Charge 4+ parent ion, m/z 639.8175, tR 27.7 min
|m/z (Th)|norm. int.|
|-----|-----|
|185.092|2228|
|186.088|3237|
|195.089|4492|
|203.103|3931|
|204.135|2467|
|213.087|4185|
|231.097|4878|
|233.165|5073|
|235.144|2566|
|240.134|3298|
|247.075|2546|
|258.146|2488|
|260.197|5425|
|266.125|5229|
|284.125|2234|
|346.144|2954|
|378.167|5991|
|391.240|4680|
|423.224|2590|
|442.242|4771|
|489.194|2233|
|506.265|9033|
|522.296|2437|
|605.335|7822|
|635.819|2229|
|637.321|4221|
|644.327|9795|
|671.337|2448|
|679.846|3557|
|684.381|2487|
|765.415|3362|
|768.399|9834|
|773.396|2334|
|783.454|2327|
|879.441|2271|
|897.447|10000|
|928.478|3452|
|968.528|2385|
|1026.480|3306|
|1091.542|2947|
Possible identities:
#1 VRADKNVNAGFN(+0.98)AATEEYVDMIK | likely
#2 VRADKNVN(+0.98)AGFNAATEEYVDMIK | long shot
Species: Nitrospira moscoviensis; Neutral mass: 2555.241 Da
Explained peaks (first sequence):
897.45  y7
768.40  y6
644.33  b12++
506.27  y4
605.34  y5
378.17  internal-YVD
260.20  y2
231.10  internal-TE
442.24  b4
391.24  y3
213.09  internal-TE-H2O
203.10  internal-TE-CO
679.85  b13++
1026.48  y8
186.09  internal-NA
346.14  internal-VDM
247.08  internal-DM
684.38  b6
671.34  b13-NH3++
968.53  b9
783.45  b7
635.82  b12-NH3++

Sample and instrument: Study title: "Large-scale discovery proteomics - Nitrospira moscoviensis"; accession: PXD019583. The sample was taken from Nitrospira moscoviensis. The sample: strain: M-1; genome: NZ_CP011801.1; material: cells; medium: NOB mineral salts medium with nitrite; setting: membrane bioreactor, steady state; extract: membrane protein fraction (DDM solubilised). Digestion was done with trypsin. The instrument used was Q Exactive.